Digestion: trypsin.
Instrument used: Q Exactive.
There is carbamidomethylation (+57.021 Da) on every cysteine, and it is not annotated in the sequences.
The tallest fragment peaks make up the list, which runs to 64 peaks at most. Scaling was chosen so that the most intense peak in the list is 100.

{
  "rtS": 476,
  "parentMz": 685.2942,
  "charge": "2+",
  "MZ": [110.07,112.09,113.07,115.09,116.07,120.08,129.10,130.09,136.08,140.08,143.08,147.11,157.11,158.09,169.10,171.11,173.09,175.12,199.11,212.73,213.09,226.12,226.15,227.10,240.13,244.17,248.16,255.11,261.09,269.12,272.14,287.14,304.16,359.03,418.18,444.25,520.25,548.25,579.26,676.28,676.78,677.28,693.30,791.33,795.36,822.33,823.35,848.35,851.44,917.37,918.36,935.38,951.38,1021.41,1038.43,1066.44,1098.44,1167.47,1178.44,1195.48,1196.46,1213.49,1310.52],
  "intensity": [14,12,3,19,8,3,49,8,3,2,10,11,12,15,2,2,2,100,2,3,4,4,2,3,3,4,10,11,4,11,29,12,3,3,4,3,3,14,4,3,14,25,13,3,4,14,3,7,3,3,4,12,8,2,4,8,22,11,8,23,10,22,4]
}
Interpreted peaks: 112.09 = immonium R-NH3, 120.08 = immonium F, 157.11 = y1-H2O, 158.09 = y1-NH3, 175.12 = y1, 255.11 = b2-NH3, 261.09 = internal ME, 272.14 = b2, 287.14 = y2-NH3, 304.16 = y2, 418.18 = y3-NH3, 520.25 = a4, 548.25 = b4, 579.26 = y5, 676.28 = parent-H2O 2+, 676.78 = parent-NH3 2+, 677.28 = b5, 693.30 = y6, 791.33 = b6, 822.33 = y7, 848.35 = b7, 917.37 = b8-H2O, 918.36 = b8-NH3, 935.38 = b8, 951.38 = y8, 1038.43 = a9, 1066.44 = b9, 1098.44 = y9, 1167.47 = a10, 1178.44 = b10-NH3, 1195.48 = b10, 1196.46 = y10-NH3, 1213.49 = y10
Proposed peptide: RDFEENGSMER
Probability correct: 99%
Lower-ranked matches: -
PTMs: none
Elemental formula: C54H84N18O22S
Precursor error: +0.7 ppm
Explained intensity: 68%
Neutral mass: 1368.574 Da
Order not shown by the fragments: none